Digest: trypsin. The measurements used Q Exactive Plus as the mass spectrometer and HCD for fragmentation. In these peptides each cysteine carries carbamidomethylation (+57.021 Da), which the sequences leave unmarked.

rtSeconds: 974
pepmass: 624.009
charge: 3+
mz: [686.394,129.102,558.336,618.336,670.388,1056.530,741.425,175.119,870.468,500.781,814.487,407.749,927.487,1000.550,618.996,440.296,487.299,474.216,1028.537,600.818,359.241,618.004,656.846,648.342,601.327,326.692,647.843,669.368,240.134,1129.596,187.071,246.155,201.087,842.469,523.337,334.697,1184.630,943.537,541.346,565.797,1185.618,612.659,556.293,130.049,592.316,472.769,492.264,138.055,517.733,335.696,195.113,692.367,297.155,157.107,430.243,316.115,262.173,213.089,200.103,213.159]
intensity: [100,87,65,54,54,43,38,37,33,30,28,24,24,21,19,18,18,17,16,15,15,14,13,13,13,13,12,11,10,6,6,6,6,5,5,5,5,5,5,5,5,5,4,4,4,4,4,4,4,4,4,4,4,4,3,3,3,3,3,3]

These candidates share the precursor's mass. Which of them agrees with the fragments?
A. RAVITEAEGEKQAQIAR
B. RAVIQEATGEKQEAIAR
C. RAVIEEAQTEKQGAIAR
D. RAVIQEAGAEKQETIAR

The peptide is RAVITEAEGEKQAQIAR (A). b and y ions that find a matching peak: 24 for A, 6 for B, 6 for C and 4 for D.

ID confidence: near certain
Fragment ions: 157.107: y1-H2O | 175.119: y1 | 187.071: int EG | 200.103: int QA | 201.087: int EA | 213.159: int VI | 246.155: y2 | 262.173: b5-H2O 2+ | 316.115: int EGE | 326.692: b6-H2O 2+ | 335.696: b6 2+ | 359.241: y3 | 407.749: y7 2+ | 440.296: b4 | 487.299: y4 | 492.264: y9-NH3 2+ | 500.781: y9 2+ | 523.337: b5-H2O | 541.346: b5 | 556.293: y10-H2O 2+ | 558.336: y5 | 600.818: y11 2+ | 618.004: precursor-H2O 3+ | 618.336: precursor-NH3 3+ | 647.843: b12-H2O 2+ | 648.342: b12-H2O 2+ iso1 | 656.846: b12 2+ | 669.368: y6-NH3 | 670.388: b6 | 686.394: y6 | 692.367: b13 2+ | 741.425: b7 | 814.487: y7 | 842.469: a8 | 870.468: b8 | 927.487: b9 | 943.537: y8 | 1000.550: y9 | 1028.537: a10 | 1056.530: b10 | 1129.596: y10 | 1184.630: b11